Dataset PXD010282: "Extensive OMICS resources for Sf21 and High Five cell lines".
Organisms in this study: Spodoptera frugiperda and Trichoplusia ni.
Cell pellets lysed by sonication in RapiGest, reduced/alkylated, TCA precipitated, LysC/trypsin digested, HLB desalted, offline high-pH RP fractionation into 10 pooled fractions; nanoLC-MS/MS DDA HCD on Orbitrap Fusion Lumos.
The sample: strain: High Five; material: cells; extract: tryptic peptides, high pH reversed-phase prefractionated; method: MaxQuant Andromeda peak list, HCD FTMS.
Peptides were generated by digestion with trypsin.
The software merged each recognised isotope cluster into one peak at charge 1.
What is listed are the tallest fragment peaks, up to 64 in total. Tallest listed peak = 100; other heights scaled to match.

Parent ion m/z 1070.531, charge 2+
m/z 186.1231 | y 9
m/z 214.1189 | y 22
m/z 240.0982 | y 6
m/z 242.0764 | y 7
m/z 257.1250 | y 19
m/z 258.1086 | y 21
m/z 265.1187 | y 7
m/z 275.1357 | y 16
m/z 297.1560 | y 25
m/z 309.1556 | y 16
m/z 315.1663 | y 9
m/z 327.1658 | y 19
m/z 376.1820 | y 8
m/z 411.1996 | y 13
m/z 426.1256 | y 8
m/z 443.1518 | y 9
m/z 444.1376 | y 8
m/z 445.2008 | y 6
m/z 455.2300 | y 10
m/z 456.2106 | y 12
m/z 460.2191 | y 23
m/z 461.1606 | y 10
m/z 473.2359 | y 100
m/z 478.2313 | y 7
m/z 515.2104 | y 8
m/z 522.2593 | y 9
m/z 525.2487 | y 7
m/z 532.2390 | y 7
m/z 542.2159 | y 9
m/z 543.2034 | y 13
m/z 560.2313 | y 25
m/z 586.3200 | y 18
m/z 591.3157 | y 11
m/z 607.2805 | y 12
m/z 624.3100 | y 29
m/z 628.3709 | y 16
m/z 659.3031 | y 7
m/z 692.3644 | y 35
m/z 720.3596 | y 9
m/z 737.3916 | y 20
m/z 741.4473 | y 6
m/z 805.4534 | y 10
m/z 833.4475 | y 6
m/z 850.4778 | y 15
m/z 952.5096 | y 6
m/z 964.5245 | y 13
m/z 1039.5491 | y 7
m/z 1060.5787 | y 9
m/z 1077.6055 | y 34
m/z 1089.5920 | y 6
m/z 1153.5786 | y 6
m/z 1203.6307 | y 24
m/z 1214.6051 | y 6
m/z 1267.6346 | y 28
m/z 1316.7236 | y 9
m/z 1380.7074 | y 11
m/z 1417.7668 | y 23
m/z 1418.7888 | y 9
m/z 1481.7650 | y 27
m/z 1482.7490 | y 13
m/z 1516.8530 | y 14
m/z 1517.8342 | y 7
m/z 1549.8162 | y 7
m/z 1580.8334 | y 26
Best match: DSGSNVVTINNSFIGLM(ox)DLK
How sure: almost certain
Also possible: -
Calculated monoisotopic mass: 2139.0518 Da | Matched intensity: 36% | Cleavages seen: 10 of 19 | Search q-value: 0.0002 | Organism: Trichoplusia ni | Precursor neutral mass: 2139.047 Da | Stretches of unproven order: D1-N5, G15-L16, M17-K20
Peaks accounted for: 522.2593 is y4 | 692.3644 is y6 | 805.4534 is y7 | 952.5096 is y8 | 1039.5491 is y9 | 1267.6346 is y11 | 1380.7074 is y12 | 1481.7650 is y13 | 1580.8334 is y14 | 461.1606 is b5 | 560.2313 is b6 | 659.3031 is b7 | 628.3709 is y6-CH4SO | 741.4473 is y7-CH4SO | 1089.5920 is y10-CH4SO | 1203.6307 is y11-CH4SO | 1316.7236 is y12-CH4SO | 1417.7668 is y13-CH4SO | 242.0764 is b3-H2O | 443.1518 is b5-H2O | 444.1376 is b5-NH3 | 542.2159 is b6-H2O | 543.2034 is b6-NH3 | 532.2390 is a6